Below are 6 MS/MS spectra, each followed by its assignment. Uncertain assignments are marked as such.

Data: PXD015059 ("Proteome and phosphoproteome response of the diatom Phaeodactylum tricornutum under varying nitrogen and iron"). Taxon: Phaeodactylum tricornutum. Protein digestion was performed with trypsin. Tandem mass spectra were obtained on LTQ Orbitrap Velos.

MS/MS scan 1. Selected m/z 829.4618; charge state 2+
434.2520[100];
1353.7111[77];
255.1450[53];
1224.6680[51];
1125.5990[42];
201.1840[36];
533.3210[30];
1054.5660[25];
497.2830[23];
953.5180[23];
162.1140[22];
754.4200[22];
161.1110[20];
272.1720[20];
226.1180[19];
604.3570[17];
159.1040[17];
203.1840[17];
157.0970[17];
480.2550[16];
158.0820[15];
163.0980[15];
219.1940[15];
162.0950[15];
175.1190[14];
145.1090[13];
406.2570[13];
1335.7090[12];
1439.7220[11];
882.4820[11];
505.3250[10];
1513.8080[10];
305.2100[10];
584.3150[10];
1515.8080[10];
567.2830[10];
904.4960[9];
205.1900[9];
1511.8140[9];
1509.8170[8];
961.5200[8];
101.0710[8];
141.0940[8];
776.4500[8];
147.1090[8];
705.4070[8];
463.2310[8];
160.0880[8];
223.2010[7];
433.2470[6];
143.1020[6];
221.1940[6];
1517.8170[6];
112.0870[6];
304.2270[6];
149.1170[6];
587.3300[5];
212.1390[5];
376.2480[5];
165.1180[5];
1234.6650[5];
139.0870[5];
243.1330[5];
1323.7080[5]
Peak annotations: 175.1190 = y1 +R | 272.1720 = y2 +P | 497.2830 = y4 +PQ | 584.3150 = y5 +S | 754.4200 = y7 +GL | 882.4820 = y8 +Q | 953.5180 = y9 +A | 1054.5660 = y10 +T | 1125.5990 = y11 +A | 1224.6680 = y12 +V | 434.2520 = b1 +[iTRAQ8plex]-E | 533.3210 = b2 +V | 604.3570 = b3 +A | 705.4070 = b4 +T | 776.4500 = b5 +A | 904.4960 = b6 +Q | 961.5200 = b7 +G | 255.1450 = y2-17 | 480.2550 = y4-17 | 567.2830 = y5-17 | 406.2570 = a1 | 505.3250 = a2 | 226.1180 = int PQ | 101.0710 = imm Q | 112.0870 = imm R-17 | 305.2100 = intact tag
Possible identities:
1. [iTRAQ8plex]-EVATAQGLSPQPR: 99%

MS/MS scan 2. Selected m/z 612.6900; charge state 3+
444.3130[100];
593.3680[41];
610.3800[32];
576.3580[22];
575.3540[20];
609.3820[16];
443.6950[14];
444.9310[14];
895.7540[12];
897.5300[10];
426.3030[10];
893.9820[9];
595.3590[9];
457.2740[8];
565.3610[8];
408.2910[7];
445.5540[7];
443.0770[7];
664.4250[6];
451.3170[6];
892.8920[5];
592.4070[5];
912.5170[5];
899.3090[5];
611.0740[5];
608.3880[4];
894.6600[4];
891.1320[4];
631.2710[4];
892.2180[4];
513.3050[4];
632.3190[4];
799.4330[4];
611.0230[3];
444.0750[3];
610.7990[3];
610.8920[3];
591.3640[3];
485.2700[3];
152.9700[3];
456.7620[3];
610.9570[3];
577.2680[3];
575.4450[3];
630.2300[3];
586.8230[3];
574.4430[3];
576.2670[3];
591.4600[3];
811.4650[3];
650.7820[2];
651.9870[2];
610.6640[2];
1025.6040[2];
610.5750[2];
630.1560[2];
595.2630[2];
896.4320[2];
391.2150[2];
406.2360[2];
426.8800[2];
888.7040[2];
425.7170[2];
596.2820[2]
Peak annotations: 451.3170 = y1 +K[iTRAQ8plex] | 565.3610 = y2 +N | 664.4250 = y3 +V | 811.4650 = y4 +M[Oxidation] | 406.2360 = y4^2 | 799.4330 = b4 | 912.5170 = b5 +I | 1025.6040 = b6 +L
Possible identities:
1. [iTRAQ8plex]-M[Oxidation]ISFILM[Oxidation]VNK[iTRAQ8plex]: 90%

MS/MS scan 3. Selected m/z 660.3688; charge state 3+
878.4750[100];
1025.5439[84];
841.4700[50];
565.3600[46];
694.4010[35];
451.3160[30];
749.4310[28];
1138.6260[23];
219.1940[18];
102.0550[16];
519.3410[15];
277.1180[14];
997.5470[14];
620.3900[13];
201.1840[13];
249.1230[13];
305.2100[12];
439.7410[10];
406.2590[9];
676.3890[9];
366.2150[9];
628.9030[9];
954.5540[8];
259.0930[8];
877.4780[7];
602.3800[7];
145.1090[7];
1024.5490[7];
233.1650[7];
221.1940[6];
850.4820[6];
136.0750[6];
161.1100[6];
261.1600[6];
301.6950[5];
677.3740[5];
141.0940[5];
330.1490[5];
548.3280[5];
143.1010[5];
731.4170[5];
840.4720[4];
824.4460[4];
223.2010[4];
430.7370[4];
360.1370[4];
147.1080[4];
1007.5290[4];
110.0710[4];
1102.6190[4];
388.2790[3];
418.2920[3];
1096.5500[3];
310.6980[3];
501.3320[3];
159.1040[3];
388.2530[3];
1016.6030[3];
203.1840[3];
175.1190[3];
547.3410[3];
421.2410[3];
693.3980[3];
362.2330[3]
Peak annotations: 451.3160 = y1 +K[iTRAQ8plex] | 565.3600 = y2 +N | 694.4010 = y3 +E | 841.4700 = y4 +F | 421.2410 = y4^2 | 954.5540 = y5 +I | 406.2590 = b1 +[iTRAQ8plex]-T | 519.3410 = b2 +L | 620.3900 = b3 +T | 749.4310 = b4 +E | 878.4750 = b5 +E | 1025.5439 = b6 +F | 1138.6260 = b7 +I | 548.3280 = y2-17 | 676.3890 = y3-18 | 677.3740 = y3-17 | 824.4460 = y4-17 | 501.3320 = b2-18 | 602.3800 = b3-18 | 731.4170 = b4-18 | 1007.5290 = b6-18 | 850.4820 = a5 | 997.5470 = a6 | 233.1650 = int FI-28 | 249.1230 = int EF-28 | 259.0930 = int EE | 261.1600 = int FI | 277.1180 = int EF | 360.1370 = int TEE | 102.0550 = imm E | 305.2100 = intact tag
Possible identities:
1. [iTRAQ8plex]-TLTEEFIFENK[iTRAQ8plex]: 99%

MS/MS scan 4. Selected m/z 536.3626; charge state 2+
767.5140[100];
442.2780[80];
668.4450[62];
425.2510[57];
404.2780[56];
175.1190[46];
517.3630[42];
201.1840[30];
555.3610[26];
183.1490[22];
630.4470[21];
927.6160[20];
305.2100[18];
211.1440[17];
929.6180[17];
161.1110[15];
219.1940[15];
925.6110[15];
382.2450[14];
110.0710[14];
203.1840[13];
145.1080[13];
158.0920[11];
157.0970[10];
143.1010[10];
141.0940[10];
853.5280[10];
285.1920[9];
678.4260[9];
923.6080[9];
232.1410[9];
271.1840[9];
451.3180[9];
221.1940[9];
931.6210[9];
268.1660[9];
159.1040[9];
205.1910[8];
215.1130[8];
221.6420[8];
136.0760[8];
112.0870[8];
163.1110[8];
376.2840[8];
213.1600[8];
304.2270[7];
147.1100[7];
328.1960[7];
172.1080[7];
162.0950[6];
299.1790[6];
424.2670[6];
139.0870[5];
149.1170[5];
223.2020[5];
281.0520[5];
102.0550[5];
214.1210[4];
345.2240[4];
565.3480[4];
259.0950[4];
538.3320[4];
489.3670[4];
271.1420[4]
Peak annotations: 175.1190 = y1 +R | 232.1410 = y2 +G | 345.2240 = y3 +L | 442.2780 = y4 +P | 221.6420 = y4^2 | 555.3610 = y5 +L | 517.3630 = b2 +[iTRAQ8plex]-LV | 630.4470 = b3 +L | 158.0920 = y1-17 | 215.1130 = y2-17 | 328.1960 = y3-17 | 424.2670 = y4-18 | 425.2510 = y4-17 | 538.3320 = y5-17 | 489.3670 = a2 | 268.1660 = int PLG | 112.0870 = imm R-17 | 305.2100 = intact tag
Possible identities:
1. [iTRAQ8plex]-LVLPLGR: 55%
2. [iTRAQ8plex]-VLLPLGR: 40%
The order of two neighbouring residues is in doubt.

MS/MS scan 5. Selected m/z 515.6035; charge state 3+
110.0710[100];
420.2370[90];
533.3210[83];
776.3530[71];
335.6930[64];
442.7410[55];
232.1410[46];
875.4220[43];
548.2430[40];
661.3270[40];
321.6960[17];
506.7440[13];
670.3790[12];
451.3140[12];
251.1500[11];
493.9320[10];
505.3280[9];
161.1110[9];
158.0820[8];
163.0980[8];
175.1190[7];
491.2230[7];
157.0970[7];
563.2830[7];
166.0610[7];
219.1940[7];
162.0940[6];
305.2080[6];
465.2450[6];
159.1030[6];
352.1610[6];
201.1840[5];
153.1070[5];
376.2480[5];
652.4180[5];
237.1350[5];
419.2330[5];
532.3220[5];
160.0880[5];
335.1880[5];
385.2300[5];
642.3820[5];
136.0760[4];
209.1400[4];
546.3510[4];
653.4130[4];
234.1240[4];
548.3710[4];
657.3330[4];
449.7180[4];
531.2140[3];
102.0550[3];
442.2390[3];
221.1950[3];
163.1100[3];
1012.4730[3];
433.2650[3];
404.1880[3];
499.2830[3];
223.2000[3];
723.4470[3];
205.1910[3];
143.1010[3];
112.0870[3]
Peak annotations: 175.1190 = y1 +R | 232.1410 = y2 +G | 404.1880 = y4 +GD | 491.2230 = y5 +S | 548.2430 = y6 +G | 661.3270 = y7 +L | 776.3530 = y8 +D | 875.4220 = y9 +V | 1012.4730 = y10 +H | 506.7440 = y10^2 | 563.2830 = y11^2 +I | 420.2370 = b1 +[iTRAQ8plex]-D | 533.3210 = b2 +I | 670.3790 = b3 +H | 335.6930 = b3^2 | 385.2300 = b4^2 +V | 442.7410 = b5^2 +D | 499.2830 = b6^2 +L | 657.3330 = b10^2 | 531.2140 = y6-17 | 505.3280 = a2 | 642.3820 = a3 | 209.1400 = int HV-28 | 237.1350 = int HV | 251.1500 = int IH | 352.1610 = int HVD | 465.2450 = int IHVD | 110.0710 = imm H | 112.0870 = imm R-17
Possible identities:
1. [iTRAQ8plex]-DIHVDLGSGDGR: 99%

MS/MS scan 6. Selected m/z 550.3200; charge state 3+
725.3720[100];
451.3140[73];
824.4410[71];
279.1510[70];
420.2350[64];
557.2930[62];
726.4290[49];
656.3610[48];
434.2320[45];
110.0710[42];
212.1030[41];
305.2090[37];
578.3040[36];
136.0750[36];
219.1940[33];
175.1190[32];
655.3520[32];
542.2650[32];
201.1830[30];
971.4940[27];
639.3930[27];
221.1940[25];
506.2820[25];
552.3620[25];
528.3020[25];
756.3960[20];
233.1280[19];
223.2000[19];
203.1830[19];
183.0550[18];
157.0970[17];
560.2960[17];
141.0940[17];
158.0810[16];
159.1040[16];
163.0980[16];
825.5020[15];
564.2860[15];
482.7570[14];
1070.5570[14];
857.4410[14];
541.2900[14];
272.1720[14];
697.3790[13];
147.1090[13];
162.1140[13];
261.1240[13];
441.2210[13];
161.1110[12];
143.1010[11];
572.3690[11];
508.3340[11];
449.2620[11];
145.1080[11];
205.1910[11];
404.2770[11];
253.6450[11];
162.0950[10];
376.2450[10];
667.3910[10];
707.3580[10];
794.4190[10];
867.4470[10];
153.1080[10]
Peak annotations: 451.3140 = y1 +K[iTRAQ8plex] | 552.3620 = y2 +T | 639.3930 = y3 +S | 726.4290 = y4 +S | 420.2350 = b1 +[iTRAQ8plex]-D | 578.3040 = b3 +GT | 725.3720 = b4 +F | 824.4410 = b5 +V | 560.2960 = b3-18 | 707.3580 = b4-18 | 449.2620 = a2 | 697.3790 = a4 | 305.2090 = intact tag
Possible identities:
1. [iTRAQ8plex]-DGTFVVSSTK[iTRAQ8plex]: 99%